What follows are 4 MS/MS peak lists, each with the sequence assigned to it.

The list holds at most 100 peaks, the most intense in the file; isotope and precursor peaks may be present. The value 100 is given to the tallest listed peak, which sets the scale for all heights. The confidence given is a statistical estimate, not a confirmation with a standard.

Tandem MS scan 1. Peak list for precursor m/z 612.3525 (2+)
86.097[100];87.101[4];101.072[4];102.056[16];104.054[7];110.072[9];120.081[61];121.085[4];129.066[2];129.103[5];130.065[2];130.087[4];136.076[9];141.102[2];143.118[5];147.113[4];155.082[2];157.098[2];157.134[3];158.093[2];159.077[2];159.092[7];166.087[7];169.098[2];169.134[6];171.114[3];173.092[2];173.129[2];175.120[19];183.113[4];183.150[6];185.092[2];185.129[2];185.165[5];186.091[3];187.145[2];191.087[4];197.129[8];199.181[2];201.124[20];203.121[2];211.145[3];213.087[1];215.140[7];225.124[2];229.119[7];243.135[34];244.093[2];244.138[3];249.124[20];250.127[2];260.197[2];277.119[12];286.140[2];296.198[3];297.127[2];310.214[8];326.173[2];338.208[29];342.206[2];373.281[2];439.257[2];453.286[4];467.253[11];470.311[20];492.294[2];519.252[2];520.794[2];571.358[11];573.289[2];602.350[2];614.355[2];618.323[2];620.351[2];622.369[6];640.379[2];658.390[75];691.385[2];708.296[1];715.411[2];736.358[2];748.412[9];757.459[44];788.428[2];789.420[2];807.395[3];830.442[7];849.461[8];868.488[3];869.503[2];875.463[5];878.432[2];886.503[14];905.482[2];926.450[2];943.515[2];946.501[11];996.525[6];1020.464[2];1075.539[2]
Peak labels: y1 +R at 175.120, y4 +PVV at 470.311, y5 +T at 571.358, y6 +S at 658.390, y7 +V at 757.459, y8 +E at 886.503, b2 +[Gln->pyro-Glu]-QL at 225.124, b3 +L at 338.208, b4 +E at 467.253, y1-NH3 at 158.093, y4-NH3 at 453.286, y6-H2O at 640.379, y8-H2O at 868.488, a2 at 197.129, a3 at 310.214, a4 at 439.257, internal EV-CO at 201.124, internal LE-CO at 215.140, internal EV at 229.119, internal LE at 243.135, internal STP at 286.140, internal PVV at 296.198, internal LEV at 342.206, imm(L/I) at 86.097, imm(Q) at 101.072, imm(E) at 102.056, imm(L/I) isotope at 87.101, internal LE isotope at 244.138
Suggested sequence: [Gln->pyro-Glu]-QLLEVSTPVVR [0.99]
Matched intensity: 58%
Cleavages seen: 7 of 10
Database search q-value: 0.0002
Residues whose order the peaks leave open: Q1-L2, P8-V10

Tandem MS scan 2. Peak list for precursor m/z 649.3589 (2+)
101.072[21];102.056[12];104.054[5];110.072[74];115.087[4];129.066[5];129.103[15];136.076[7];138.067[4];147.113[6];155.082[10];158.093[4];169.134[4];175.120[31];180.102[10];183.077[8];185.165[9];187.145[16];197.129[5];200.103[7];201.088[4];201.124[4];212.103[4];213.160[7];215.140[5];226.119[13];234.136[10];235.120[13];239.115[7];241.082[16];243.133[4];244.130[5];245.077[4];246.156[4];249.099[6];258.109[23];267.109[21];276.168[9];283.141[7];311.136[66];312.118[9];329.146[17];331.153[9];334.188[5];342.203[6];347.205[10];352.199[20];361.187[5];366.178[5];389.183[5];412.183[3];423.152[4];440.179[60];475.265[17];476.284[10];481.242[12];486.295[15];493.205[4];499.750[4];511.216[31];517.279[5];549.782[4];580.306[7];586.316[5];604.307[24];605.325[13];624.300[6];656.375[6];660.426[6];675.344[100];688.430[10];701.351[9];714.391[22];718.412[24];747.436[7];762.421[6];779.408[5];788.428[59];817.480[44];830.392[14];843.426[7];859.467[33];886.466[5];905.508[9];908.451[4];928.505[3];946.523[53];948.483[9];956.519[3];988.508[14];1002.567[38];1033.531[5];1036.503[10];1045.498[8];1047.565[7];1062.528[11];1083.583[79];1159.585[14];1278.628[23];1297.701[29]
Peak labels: y1 +R at 175.120, y2 +T at 276.168, y4 +TV at 476.284, y5 +E at 605.325, y6 +I at 718.412, y7 +V at 817.480, y8 +E at 946.523, y9 +H at 1083.583, b2 +TL at 215.140, b3 +H at 352.199, b4 +E at 481.242, b5 +V at 580.306, b6++ +I at 347.205, y1-NH3 at 158.093, y8-H2O at 928.505, b2-H2O at 197.129, b3-H2O at 334.188, a2 at 187.145, internal EVI at 342.203, internal HEV at 366.178, imm(E) at 102.056, imm(H) at 110.072
Suggested sequence: TLHEVIETVTR [0.99]
Matched intensity: 30%
Cleavages seen: 8 of 10
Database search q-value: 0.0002
Residues whose order the peaks leave open: T1-L2, T8-V9

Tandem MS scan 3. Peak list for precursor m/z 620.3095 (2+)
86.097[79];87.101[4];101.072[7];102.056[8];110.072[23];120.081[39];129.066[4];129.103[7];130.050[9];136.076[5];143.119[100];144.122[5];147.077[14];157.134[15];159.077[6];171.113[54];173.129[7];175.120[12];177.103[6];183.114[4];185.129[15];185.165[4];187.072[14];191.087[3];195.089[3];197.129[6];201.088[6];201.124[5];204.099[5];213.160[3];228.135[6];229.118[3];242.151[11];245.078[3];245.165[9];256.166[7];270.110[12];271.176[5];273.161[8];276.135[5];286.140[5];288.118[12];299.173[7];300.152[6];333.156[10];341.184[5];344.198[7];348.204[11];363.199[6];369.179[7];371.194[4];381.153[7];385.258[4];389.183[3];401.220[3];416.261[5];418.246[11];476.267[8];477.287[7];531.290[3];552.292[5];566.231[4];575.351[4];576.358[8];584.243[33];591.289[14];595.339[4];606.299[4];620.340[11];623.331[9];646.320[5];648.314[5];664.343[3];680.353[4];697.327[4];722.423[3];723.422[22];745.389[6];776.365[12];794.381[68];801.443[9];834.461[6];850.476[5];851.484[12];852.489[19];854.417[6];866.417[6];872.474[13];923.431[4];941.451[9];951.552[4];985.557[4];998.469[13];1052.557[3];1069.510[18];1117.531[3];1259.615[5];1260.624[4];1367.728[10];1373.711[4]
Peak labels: y1 +Q at 147.077, y2 +G at 204.099, y6 at 584.243, y7 +L at 697.327, y8 +P at 794.381, y9 +F at 941.451, y10 +G at 998.469, y11 +A at 1069.510, b2 +GI at 171.113, b3 +A at 242.151, b4 +G at 299.173, y1-H2O at 129.066, y1-NH3 at 130.050, y2-NH3 at 187.072, y6-H2O at 566.231, y8-H2O at 776.365, y8-NH3++ at 389.183, y9-H2O at 923.431, a2 at 143.119, a4 at 271.176, internal IA-CO at 157.134, internal IA at 185.129, internal HG at 195.089, internal AGF at 276.135, internal PLH at 348.204, internal HGAD at 381.153, internal PLHGAD at 591.289, imm(L/I) at 86.097, imm(Q) at 101.072, imm(H) at 110.072, imm(F) at 120.081, imm(L/I) isotope at 87.101, a2 isotope at 144.122
Suggested sequence: GIAGFPLHGADGQ [0.99]
Matched intensity: 59%
Cleavages seen: 8 of 12
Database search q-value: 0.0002
Residues whose order the peaks leave open: G1-I2, H8-D11

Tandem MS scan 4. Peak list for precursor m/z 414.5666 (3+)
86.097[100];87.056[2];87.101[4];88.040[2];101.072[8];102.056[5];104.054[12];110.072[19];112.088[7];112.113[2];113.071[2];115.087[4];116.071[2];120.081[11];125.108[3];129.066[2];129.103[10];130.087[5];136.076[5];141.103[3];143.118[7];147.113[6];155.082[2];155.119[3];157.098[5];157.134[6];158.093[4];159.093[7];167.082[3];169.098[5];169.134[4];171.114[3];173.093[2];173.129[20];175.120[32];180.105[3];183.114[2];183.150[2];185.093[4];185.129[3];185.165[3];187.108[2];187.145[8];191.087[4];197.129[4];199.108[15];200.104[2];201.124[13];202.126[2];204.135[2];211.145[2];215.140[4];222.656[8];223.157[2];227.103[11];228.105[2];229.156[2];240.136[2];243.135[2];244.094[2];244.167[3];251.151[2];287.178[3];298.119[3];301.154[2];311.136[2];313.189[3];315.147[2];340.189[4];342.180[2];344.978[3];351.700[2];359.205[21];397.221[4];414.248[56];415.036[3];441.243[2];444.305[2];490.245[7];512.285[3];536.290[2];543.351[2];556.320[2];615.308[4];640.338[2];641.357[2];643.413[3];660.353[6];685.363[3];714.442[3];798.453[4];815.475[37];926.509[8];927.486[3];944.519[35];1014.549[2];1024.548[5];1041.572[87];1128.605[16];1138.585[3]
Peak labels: y1 +R at 175.120, y3 +LR at 444.305, y3++ at 222.656, y4++ +E at 287.178, y5++ +E at 351.700, y6 +L at 815.475, y7 +E at 944.519, y8 +P at 1041.572, y9 +S at 1128.605, b2 +LS at 201.124, y1-NH3 at 158.093, y4-NH3 at 556.320, y5-NH3 at 685.363, y6-NH3 at 798.453, y7-H2O at 926.509, y7-NH3 at 927.486, y8-NH3 at 1024.548, y8-H2O++ at 512.285, b2-H2O at 183.114, a2 at 173.129, internal SP-CO at 157.098, internal SP-H2O at 167.082, internal SP at 185.093, internal PE-CO at 199.108, internal EL-CO at 215.140, internal PE at 227.103, internal EL at 243.135, internal PEL at 340.189, imm(L/I) at 86.097, imm(E) at 102.056, imm(R-NH3) at 112.088, imm(L/I) isotope at 87.101, b2 isotope at 202.126, y3++ isotope at 223.157, internal PE isotope at 228.105
Suggested sequence: LSPELEELRR [0.99]
Matched intensity: 59%
Cleavages seen: 8 of 9
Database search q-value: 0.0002
Residues whose order the peaks leave open: L8-R9

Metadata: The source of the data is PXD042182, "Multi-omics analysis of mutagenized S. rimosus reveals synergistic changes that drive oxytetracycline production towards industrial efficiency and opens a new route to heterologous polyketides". Source organism: Streptomyces rimosus subsp. rimosus. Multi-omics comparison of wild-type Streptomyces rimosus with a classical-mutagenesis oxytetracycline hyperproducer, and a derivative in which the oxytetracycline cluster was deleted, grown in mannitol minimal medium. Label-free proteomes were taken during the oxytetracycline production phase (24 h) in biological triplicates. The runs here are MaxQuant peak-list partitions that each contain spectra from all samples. Digested with trypsin. Instrument | Q Exactive HF. These are deconvoluted peaks, so an ion of higher charge, the precursor included, can appear at its 1+ m/z.